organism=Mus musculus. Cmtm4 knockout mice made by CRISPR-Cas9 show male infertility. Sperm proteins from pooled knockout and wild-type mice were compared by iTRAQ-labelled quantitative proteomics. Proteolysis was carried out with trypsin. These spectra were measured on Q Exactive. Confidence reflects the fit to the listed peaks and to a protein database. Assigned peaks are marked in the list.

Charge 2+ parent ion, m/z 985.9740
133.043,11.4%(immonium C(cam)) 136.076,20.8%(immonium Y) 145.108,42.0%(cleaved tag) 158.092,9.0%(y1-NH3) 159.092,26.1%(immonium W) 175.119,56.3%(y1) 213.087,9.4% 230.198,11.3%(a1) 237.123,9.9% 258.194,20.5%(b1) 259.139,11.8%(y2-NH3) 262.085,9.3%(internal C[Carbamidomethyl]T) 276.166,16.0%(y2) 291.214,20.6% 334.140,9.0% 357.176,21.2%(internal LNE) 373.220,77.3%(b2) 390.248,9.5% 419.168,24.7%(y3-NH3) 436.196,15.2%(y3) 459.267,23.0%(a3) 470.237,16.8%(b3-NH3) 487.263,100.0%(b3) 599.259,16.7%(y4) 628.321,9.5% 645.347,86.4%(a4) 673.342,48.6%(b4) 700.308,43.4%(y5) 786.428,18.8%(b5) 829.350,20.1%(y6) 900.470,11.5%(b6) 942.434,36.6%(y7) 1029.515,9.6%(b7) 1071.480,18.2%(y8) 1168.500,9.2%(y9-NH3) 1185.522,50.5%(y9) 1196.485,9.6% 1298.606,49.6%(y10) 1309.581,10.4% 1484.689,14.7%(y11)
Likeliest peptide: [iTRAQ4plex]-LDNWLNELETYC[Carbamidomethyl]TR
Certainty: 0.99
Modified residues: an iTRAQ 4-plex tag on the N-terminus and carbamidomethylation on C12
Calculated mass: 1969.9326 Da
Precursor mass error: +0.4 ppm
Share of listed intensity explained: 91%
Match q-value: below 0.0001
From protein: Ras-related protein Rab-18 (Rab18, P35293)
Taxon: Mus musculus